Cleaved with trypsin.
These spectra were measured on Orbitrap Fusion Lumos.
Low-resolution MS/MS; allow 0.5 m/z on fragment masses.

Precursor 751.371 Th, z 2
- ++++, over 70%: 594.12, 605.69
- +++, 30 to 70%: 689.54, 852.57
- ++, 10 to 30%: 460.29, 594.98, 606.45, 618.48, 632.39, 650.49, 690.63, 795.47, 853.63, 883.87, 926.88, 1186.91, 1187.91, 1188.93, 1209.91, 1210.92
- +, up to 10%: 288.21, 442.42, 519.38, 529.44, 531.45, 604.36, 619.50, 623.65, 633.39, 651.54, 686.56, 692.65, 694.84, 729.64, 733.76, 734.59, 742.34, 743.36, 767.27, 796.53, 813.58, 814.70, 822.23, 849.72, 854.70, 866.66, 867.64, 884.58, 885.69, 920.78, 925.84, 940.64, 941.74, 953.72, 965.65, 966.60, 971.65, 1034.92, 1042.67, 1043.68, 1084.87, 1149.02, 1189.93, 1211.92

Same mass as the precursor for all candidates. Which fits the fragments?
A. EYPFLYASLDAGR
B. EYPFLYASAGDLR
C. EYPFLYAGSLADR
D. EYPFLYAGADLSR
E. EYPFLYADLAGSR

EYPFLYASAGDLR, choice B.

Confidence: secure
Marked peaks: 288.21 is y2 | 442.42 is y4-H2O | 460.29 is y4 | 519.38 is b4-H2O | 531.45 is y5 | 605.69 is y11^2 | 618.48 is y6 | 619.50 is y6+i | 632.39 is b5-H2O | 650.49 is b5 | 651.54 is b5+i | 689.54 is y7 | 742.34 is parent-H2O^2 | 795.47 is b6-H2O | 796.53 is b6-H2O+i | 813.58 is b6 | 852.57 is y8 | 853.63 is y8+i | 866.66 is b7-H2O | 884.58 is b7 | 953.72 is b8-H2O | 965.65 is y9 | 971.65 is b8 | 1042.67 is b9 | 1043.68 is b9+i | 1209.91 is y11 | 1210.92 is y11+i